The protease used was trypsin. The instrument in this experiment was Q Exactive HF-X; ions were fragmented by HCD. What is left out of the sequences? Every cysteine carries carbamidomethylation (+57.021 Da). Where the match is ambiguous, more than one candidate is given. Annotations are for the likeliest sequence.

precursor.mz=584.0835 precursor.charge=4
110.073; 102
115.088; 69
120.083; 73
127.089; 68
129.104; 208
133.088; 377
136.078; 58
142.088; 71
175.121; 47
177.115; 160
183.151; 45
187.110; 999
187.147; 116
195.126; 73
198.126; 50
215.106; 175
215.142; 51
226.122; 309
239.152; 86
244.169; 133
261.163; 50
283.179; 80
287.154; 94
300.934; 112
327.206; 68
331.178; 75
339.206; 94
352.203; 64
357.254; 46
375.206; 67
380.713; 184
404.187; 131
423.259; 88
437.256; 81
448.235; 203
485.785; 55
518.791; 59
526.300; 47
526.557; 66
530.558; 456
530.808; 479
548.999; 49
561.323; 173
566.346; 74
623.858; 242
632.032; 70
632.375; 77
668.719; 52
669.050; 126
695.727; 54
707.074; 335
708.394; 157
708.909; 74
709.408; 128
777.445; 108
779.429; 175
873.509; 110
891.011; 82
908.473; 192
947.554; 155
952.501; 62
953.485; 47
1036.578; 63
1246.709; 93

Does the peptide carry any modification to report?
No.

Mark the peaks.
m/z 187.110: a2
m/z 530.808: y18++++ M+1
m/z 530.558: y18++++
m/z 707.074: y18+++
m/z 226.122: int(PQ)
m/z 623.858: y10++
m/z 448.235: y3
m/z 908.473: y7
m/z 215.106: b2
m/z 779.429: y6
m/z 561.323: y4
m/z 708.394: y5
m/z 947.554: y16++
m/z 709.408: y12++ M+1
m/z 777.445: y13++
m/z 110.073: Imm-H
m/z 339.206: int(PQL)
m/z 1246.709: y10
m/z 891.011: y15++
m/z 708.909: y12++
m/z 120.083: Imm-F
m/z 632.032: y16+++
m/z 1036.578: y8
m/z 518.791: y8++
m/z 198.126: int(PQ-CO)
m/z 261.163: int(FL)
m/z 175.121: y1

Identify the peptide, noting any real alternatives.
DVPQLVQHGLPLKEAFLWSR, probability 99%